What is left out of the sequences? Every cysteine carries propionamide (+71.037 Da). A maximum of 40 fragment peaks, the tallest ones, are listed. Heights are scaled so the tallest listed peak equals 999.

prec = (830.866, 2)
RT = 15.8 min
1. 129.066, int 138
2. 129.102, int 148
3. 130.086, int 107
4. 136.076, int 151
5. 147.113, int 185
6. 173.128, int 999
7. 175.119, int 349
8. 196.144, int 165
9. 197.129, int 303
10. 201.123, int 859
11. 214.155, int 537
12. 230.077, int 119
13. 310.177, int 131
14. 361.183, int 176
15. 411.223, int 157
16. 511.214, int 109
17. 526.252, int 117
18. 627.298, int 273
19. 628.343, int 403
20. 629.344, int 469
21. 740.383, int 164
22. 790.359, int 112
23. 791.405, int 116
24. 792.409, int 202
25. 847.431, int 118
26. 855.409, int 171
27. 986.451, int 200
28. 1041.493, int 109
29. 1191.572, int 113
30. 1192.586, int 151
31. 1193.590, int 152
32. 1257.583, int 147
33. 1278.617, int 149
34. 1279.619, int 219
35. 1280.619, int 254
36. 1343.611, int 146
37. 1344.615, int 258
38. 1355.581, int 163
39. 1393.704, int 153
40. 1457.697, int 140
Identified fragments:
147.113: y1+ +K
310.177: y2+ +Y
411.223: y3+ +T
526.252: y4+ +D
627.298: y5+ +T
740.383: y6+ +I
855.409: y7+ +D
986.451: y8+ +M
129.102: y1-H2O+
130.086: y1-NH3+
1355.581: y13-CH4SO+
511.214: b6-NH3+
214.155: a2+
230.077: internal GGD
136.076: Y immonium
Hits: {"QIGGDGM[Oxidation]MDITDTYK": "98%"}
Elemental formula: C68H109N17O27S2
Monoisotopic mass: 1659.7120 Da
Intensity explained: 30%
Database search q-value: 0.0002
From protein: Coagulation factor XIII A chain (F13A1, P00488)
Position in protein: 469-483

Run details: The material is from Homo sapiens. The proteins were cleaved with trypsin. MS2 spectra: HCD, acquired on Q Exactive.